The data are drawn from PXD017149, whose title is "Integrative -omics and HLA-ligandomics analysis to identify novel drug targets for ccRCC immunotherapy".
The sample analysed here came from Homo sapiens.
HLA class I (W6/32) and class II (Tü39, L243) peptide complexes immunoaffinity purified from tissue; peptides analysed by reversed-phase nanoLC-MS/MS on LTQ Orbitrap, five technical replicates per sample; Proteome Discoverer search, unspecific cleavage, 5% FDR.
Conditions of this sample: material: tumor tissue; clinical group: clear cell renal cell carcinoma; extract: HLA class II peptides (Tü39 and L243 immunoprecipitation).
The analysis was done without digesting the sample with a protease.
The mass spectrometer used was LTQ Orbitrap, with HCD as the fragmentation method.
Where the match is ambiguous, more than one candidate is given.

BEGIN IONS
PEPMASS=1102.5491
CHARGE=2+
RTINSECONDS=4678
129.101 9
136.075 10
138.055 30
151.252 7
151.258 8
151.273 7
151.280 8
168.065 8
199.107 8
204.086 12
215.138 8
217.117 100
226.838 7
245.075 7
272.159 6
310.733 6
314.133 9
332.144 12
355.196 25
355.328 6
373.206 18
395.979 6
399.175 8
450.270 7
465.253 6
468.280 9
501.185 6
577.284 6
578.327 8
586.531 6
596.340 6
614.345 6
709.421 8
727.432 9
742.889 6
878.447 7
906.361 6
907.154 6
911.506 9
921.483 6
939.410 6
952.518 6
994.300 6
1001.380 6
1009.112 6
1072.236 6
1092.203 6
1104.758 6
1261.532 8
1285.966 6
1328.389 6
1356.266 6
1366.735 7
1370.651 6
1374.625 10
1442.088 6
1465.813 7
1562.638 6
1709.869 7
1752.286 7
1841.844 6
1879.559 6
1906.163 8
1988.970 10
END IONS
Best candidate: SALTIQLIQNHFVDEYDPT 0.99
Mass error: +1.8 ppm
Bonds covered: 9 of 18
Measured neutral mass: 2203.084 Da
Stretches of unproven order: S1-L3, I5-Q6, I8-F12, D14-E15, P18-T19
Ion assignments:
217.12  y2
332.14  y3
272.16  b3
373.21  b4
614.35  b6
727.43  b7
1366.74  b12
1465.81  b13
1709.87  b15
199.11  y2-H2O
314.13  y3-H2O
355.20  b4-H2O
468.28  b5-H2O
596.34  b6-H2O
709.42  b7-H2O
215.14  LT internal
245.08  DE internal
399.18  NHF internal
136.08  imm(Y)